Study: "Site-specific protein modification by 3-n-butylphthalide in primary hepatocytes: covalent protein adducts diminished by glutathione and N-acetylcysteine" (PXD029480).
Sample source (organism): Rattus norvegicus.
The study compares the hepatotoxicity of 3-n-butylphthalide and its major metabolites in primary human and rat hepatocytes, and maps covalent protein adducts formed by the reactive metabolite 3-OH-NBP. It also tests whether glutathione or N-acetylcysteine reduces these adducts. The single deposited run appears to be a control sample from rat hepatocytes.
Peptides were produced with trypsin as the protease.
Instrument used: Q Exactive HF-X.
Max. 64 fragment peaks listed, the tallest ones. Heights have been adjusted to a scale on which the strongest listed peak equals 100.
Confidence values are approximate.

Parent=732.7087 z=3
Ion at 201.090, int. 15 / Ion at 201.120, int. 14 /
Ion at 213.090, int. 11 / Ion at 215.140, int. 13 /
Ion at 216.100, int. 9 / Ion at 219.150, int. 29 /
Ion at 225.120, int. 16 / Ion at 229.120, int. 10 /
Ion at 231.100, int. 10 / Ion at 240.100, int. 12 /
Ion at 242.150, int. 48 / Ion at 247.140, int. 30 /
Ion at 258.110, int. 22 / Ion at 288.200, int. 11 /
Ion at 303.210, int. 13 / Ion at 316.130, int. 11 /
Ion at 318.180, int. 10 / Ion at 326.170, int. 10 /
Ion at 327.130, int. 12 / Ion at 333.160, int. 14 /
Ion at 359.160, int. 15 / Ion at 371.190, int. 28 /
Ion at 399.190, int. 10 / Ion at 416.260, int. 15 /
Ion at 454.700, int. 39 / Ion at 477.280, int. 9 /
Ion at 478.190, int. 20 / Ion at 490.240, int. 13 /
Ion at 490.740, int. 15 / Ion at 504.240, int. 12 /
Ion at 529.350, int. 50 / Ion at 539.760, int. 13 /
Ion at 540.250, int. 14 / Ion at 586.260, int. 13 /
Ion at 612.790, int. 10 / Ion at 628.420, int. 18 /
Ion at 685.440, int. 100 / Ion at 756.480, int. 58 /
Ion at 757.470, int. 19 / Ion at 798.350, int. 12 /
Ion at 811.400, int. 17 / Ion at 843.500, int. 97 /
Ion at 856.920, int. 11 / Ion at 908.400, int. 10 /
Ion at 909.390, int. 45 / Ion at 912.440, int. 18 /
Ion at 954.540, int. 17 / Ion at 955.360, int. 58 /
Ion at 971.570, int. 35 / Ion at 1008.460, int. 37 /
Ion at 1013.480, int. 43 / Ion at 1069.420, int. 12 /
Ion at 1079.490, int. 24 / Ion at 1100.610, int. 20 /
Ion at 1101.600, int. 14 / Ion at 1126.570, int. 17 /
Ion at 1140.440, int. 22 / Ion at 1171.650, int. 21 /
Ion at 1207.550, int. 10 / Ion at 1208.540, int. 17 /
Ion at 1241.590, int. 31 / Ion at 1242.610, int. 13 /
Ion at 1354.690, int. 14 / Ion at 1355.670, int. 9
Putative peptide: QGFGVDHGQVAEQSAGVLQLR
Confidence: 0.99
Elemental formula: C94H150N30O31
Share of listed intensity explained: 58%
Measured neutral mass: 2195.104 Da
Assigned peaks: internal-AE 201.090, internal-QS 216.100, internal-EQ-H2O 240.100, internal-LQ 242.150, internal-EQ 258.110, y2 288.200, b3-NH3 316.130, b3 333.160, y3 416.260, b9-H2O++ 454.700, y9-H2O++ 477.280, b10-H2O++ 504.240, y4 529.350, b11-H2O++ 539.760, b11-NH3++ 540.250, b6-H2O 586.260, y5 628.420, y6 685.440, y7 756.480, b8 798.350, y8 843.500, b9-H2O 908.400, b9-NH3 909.390, y9-NH3 954.540, y9 971.570, b10-NH3 1008.460, b11-NH3 1079.490, y10 1100.610, y11 1171.650, b12-H2O 1207.550, b12-NH3 1208.540